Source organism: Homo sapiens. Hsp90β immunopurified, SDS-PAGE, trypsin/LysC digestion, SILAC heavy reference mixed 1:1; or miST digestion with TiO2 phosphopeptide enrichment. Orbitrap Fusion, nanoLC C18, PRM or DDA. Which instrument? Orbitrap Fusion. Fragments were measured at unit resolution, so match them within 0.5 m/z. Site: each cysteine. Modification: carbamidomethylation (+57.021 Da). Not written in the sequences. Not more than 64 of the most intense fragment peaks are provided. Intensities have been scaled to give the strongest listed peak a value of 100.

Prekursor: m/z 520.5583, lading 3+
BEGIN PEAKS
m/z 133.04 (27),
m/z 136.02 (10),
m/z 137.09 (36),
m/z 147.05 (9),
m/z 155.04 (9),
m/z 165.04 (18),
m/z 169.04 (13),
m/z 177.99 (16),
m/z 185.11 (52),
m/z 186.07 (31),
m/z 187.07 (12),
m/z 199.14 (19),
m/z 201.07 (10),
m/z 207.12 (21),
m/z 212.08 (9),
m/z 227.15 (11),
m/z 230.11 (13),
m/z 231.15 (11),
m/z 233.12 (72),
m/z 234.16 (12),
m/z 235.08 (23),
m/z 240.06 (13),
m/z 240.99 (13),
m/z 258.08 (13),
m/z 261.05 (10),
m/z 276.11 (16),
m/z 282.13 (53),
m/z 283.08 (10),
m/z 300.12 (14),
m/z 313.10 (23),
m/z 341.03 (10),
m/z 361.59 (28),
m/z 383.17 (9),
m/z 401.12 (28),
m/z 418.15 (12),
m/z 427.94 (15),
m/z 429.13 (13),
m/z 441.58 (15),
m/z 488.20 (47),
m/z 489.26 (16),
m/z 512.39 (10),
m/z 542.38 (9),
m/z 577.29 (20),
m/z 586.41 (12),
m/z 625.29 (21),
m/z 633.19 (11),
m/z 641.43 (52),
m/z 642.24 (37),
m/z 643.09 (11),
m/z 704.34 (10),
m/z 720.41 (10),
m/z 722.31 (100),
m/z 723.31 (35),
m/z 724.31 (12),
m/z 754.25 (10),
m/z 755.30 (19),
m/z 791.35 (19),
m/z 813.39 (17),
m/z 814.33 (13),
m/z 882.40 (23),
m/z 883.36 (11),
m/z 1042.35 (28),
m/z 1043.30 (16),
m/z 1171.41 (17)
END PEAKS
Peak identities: y1 at 185.11, y3++ at 201.07, a2 at 233.12, b2 at 261.05, y2-H2O at 282.13, y2 at 300.12, y5++ at 313.10, y6++ at 361.59, y3-H2O at 383.17, y3 at 401.12, y7++ at 441.58, y4 at 488.20, y4 isotope at 489.26, y9++ at 586.41, y5 at 625.29, y10-H2O++ at 641.43, y6-H2O at 704.34, y6 at 722.31, y6 isotope at 723.31, y7 at 882.40, y7 isotope at 883.36, y8 at 1042.35, y8 isotope at 1043.30, y9 at 1171.41
Top candidate: LFQECCPHSTDR(+10.01) - very strong, 99%
PTMs: a heavy SILAC label on R12; Formula: C57[13C]6H96N16[15N]4O22S2; Precursor error: -0.1 ppm; Protein's organism: Homo sapiens; Precursor neutral mass: 1558.653 Da; Order taken from the database: L1-F2